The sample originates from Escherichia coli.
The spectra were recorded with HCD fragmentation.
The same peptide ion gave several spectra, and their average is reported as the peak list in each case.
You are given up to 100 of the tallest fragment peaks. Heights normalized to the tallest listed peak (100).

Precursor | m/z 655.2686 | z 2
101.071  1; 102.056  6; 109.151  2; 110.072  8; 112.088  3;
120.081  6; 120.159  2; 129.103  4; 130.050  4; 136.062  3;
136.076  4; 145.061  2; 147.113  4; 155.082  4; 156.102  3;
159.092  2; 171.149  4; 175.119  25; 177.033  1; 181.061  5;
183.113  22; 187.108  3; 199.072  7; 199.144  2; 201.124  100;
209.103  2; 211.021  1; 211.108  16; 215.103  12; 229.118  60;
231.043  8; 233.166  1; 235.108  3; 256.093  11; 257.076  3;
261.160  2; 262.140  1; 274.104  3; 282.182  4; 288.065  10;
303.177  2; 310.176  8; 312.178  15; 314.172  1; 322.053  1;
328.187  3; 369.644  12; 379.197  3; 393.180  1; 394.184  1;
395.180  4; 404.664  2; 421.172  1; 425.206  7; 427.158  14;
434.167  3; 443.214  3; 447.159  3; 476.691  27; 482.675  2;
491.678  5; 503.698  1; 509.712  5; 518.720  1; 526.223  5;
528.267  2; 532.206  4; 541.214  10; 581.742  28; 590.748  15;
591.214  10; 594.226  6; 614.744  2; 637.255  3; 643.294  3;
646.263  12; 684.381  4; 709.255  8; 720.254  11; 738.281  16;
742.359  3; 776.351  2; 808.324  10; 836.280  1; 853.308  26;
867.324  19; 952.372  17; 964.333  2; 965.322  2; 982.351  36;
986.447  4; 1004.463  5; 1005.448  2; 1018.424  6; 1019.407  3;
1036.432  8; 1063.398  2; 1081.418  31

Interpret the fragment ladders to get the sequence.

Precursor m/z = 655.2686, charge = 2+, neutral mass = 1308.523 Da.

The y ladder begins at 19.018 (water plus a proton) and is read from the C-terminus:
y1 175.119: +156.101 = R
y2 312.178: +137.059 = H
y3 720.254: +408.076 = C(+305.07)
y4 867.324: +147.070 = F
y5 982.351: +115.027 = D
y6 1081.418: +99.067 = V
End of the y ladder to MH+: 228.11 = maybe D + L/I, or E + V, or M + P; order not shown

Starting from a proton (1.007), the b series reads from the N-terminus:
b2 229.118: +228.111 = maybe D + L/I, or E + V, or M + P; order not shown
b3 328.187: +99.069 = V
b4 443.214: +115.027 = D

Reading, N- to C-terminus: {228.111}VDFC[Glutathione]HR (unresolved stretches are given as masses).

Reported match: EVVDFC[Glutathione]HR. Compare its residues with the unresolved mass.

EV weighs 228.111, for the gap of 228.111.
Calculated mass 1308.523 Da; observed 1308.523 Da.

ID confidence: firm
Peaks accounted for: y1 175.119; y2 312.178; y3 720.254; y4 867.324; y4^2 434.167; y5 982.351; y5^2 491.678; y6 1081.418; y6^2 541.214; y7^2 590.748; b2 229.118; b3 328.187; b4 443.214; y5-H2O 964.333; y5-NH3 965.322; y5-H2O^2 482.675; y6-H2O^2 532.206; y7-H2O^2 581.742; b2-H2O 211.108; b3-H2O 310.176; b4-H2O 425.206; a1 102.056; a2 201.124; parent-H2O^2 646.263; internal VV-CO 171.149; internal VD-CO 187.108; internal VV 199.144; internal VD 215.103; internal VVD 314.172; H immonium 110.072; R-NH3 immonium 112.088; F immonium 120.081